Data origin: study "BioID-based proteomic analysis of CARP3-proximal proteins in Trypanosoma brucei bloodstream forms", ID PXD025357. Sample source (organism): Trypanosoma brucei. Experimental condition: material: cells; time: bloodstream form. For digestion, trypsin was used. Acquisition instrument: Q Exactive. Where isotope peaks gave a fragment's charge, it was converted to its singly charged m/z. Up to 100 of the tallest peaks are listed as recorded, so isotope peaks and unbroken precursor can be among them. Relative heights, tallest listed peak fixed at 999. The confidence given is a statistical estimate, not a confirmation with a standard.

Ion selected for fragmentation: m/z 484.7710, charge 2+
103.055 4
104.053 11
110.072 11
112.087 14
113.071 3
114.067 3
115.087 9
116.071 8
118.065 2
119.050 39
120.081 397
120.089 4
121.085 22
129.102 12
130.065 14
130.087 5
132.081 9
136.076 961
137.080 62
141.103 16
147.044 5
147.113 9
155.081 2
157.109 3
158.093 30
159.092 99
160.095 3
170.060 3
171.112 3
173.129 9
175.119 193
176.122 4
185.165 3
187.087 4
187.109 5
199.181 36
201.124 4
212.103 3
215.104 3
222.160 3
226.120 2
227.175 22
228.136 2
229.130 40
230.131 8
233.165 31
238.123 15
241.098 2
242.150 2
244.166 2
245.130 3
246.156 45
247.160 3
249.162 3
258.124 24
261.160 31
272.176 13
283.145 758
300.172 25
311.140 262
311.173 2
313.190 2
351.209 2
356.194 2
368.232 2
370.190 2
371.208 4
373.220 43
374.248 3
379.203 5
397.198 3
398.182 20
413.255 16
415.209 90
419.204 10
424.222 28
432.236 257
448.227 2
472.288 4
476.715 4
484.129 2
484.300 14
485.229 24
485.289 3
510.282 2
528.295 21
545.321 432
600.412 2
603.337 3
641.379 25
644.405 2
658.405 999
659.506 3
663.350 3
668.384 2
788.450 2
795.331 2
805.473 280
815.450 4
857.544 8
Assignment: YFLLWAR, probability 0.99
Modified residues: none; Chemical formula: C50H69N11O9; Precursor mass error: -0.5 ppm
Fragment matches:
175.12	y1
246.16	y2
432.24	y3
545.32	y4
658.41	y5
805.47	y6
311.14	b2
424.22	b3
157.11	y1-18
158.09	y1-17
229.13	y2-17
415.21	y3-17
528.30	y4-17
641.38	y5-17
788.45	y6-17
283.15	a2
199.18	internal-LL-28
227.18	internal-LL
230.13	internal-WA-28
233.17	internal-FL-28
258.12	internal-WA
261.16	internal-FL
272.18	internal-LW-28
300.17	internal-LW
371.21	internal-LWA
374.25	internal-FLL
413.26	internal-LLW
112.09	Imm-R-17
120.08	Imm-F
136.08	Imm-Y
159.09	Imm-W
121.09	Imm-F iso1
137.08	Imm-Y iso1
160.10	Imm-W iso1
176.12	y1 iso1
247.16	y2 iso1